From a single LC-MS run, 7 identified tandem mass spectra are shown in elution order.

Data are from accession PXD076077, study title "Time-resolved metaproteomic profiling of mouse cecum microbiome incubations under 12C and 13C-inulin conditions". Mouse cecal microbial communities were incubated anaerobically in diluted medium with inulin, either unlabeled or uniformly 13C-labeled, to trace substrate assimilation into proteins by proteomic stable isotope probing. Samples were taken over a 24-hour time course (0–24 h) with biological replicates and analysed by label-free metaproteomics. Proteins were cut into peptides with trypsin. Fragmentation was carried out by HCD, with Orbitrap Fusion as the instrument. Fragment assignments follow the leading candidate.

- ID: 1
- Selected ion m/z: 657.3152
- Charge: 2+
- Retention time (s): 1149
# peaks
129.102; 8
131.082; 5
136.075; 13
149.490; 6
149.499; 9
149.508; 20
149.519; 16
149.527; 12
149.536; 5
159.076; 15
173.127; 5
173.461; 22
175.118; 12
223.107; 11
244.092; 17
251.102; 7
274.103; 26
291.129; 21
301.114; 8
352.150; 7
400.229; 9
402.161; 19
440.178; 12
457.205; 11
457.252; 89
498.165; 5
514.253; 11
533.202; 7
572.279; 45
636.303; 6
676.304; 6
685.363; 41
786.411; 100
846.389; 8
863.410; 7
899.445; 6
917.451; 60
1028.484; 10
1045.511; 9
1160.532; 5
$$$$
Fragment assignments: 863.41 (y8+), 251.10 (b2+ +SY), 352.15 (b3+ +T), 129.10 (y1-H2O+), 846.39 (y8-NH3+), 1045.51 (y10-H2O+), 223.11 (a2+), 136.08 (Imm-Y)
Sequence: SYTVQEGDSLSK - 0.90
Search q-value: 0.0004

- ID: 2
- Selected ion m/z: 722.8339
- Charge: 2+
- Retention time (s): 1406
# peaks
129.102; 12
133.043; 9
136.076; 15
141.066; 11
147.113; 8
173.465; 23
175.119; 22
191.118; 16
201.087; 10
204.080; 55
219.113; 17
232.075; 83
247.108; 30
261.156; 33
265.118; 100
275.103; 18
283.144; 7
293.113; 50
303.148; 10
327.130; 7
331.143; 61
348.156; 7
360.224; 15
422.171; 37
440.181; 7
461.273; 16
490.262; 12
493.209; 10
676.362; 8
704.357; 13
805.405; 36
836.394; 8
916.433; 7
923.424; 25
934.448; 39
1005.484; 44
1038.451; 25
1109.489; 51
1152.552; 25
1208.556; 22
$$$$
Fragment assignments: 147.11 (y1+ +K), 261.16 (y2+ +N), 360.22 (y3+ +V), 461.27 (y4+ +T), 704.36 (y6+ +NE), 805.41 (y7+ +T), 934.45 (y8+ +E), 1005.48 (y9+ +A), 1152.55 (y10+ +F), 293.11 (b2+ +EY), 440.18 (b3+ +F), 129.10 (y1-H2O+), 916.43 (y8-H2O+), 275.10 (b2-H2O+), 422.17 (b3-H2O+), 493.21 (b4-H2O+), 265.12 (a2+), 191.12 (int(FA-CO)), 201.09 (int(AE)), 219.11 (int(FA)), 348.16 (int(FAE)), 136.08 (Imm-Y)
Sequence: EYFAETNETVNK - 0.99
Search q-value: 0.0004

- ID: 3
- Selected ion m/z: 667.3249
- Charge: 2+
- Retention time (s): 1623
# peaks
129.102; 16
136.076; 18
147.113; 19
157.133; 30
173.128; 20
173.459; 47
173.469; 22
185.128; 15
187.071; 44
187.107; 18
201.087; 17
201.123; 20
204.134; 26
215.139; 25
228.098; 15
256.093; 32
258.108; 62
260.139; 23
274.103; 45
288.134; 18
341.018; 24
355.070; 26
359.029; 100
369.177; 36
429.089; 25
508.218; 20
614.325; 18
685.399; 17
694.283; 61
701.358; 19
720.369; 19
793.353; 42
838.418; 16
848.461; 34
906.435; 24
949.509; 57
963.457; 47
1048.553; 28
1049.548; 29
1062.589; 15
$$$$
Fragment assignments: 147.11 (y1+ +K), 204.13 (y2+ +G), 508.22 (y5+ +SGC[Carbamidomethyl]), 694.28 (y7+ +GE), 793.35 (y8+ +V), 906.44 (y9+ +I), 963.46 (y10+ +G), 187.07 (b2+ +GE), 258.11 (b3+ +A), 129.10 (y1-H2O+), 187.11 (y2-NH3+), 256.09 (int(GES-H2O)), 274.10 (int(GES))
Sequence: GEALGIVGESGC[Carbamidomethyl]GK - 0.99
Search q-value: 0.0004

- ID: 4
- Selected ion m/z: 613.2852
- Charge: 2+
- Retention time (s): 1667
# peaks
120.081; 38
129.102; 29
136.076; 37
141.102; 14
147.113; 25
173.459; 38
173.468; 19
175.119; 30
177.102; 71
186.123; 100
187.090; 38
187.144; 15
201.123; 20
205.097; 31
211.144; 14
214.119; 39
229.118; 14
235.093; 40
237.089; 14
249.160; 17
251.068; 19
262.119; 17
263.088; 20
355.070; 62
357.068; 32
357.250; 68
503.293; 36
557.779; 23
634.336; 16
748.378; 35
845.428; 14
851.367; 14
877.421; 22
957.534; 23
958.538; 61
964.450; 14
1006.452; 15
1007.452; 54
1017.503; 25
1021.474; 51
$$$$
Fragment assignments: 175.12 (y1+ +R), 503.29 (y4+ +SQI), 634.34 (y5+ +M), 748.38 (y6+ +N), 877.42 (y7+ +E), 964.45 (y8+ +S), 1021.47 (y9+ +G), 205.10 (b2+ +GF), 262.12 (b3+ +G), 177.10 (a2+), 120.08 (Imm-F)
Sequence: GFGSENMSQIR - 0.99
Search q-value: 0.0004

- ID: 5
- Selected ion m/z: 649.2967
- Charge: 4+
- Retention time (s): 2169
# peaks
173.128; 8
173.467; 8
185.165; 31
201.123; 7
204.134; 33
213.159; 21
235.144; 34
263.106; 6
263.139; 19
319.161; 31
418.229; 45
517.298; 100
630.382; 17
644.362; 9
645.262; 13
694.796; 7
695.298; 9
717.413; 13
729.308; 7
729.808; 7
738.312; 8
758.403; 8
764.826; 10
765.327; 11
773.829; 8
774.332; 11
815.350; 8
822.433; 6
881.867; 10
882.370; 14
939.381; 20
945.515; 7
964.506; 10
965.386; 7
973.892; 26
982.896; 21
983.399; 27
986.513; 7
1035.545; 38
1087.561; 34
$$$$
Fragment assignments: 204.13 (y2+ +GK), 319.16 (y3+ +D), 418.23 (y4+ +V), 517.30 (y5+ +V), 630.38 (y6+ +I), 717.41 (y7+ +S), 645.26 (b11++), 694.80 (b12++ +V), 738.31 (b13++ +S), 773.83 (b14++ +A), 881.87 (b16++ +TD), 939.38 (b17++ +D), 982.90 (b18++ +S), 729.31 (b13-H2O++), 764.83 (b14-H2O++), 815.35 (b15-H2O++), 973.89 (b18-H2O++), 173.13 (int(SI-CO)), 185.17 (int(IV-CO)), 201.12 (int(SI)), 213.16 (int(IV)), 695.30 (b12++ M+1), 729.81 (b13-H2O++ M+1), 765.33 (b14-H2O++ M+1), 774.33 (b14++ M+1), 882.37 (b16++ M+1), 983.40 (b18++ M+1)
Sequence: YDSTHGTFNHEVSATDDSIVVDGK - 0.90
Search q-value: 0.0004

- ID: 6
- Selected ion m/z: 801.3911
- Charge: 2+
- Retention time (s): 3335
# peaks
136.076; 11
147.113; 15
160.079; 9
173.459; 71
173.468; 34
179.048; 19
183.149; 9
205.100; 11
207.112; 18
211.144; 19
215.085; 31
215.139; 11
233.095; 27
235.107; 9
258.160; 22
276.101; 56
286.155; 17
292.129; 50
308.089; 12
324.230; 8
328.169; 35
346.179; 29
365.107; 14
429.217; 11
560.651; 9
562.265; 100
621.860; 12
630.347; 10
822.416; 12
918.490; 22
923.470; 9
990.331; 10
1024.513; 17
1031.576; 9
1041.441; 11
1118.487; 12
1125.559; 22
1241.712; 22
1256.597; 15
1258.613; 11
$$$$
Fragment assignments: 147.11 (y1+ +K), 562.27 (y5+), 822.42 (y7+ +FI), 923.47 (y8+ +T), 1024.51 (y9+ +T), 1125.56 (y10+ +T), 1256.60 (y11+ +M), 233.10 (b2+ +MT), 346.18 (b3+ +I), 215.09 (b2-H2O+), 328.17 (b3-H2O+), 205.10 (a2+)
Sequence: MTIMTTTFIPC[Carbamidomethyl]SAK - 0.99
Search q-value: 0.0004

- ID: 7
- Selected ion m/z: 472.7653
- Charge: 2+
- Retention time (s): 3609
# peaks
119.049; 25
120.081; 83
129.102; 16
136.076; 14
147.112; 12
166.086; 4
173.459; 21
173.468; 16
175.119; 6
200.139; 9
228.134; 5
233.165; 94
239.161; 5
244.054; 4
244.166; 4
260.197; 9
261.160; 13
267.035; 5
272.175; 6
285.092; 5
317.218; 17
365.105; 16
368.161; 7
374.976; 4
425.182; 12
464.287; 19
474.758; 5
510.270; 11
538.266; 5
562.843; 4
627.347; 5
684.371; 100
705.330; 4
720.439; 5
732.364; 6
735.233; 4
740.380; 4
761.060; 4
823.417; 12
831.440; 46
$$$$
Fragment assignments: 147.11 (y1+ +K), 260.20 (y2+ +L), 317.22 (y3+ +G), 464.29 (y4+ +F), 627.35 (y5+ +Y), 684.37 (y6+ +G), 831.44 (y7+ +F), 261.16 (b2+ +LF), 129.10 (y1-H2O+), 233.17 (a2+), 368.16 (int(FGY)), 425.18 (int(GYFG)), 120.08 (Imm-F), 136.08 (Imm-Y)
Sequence: LFGYFGLK - 0.99
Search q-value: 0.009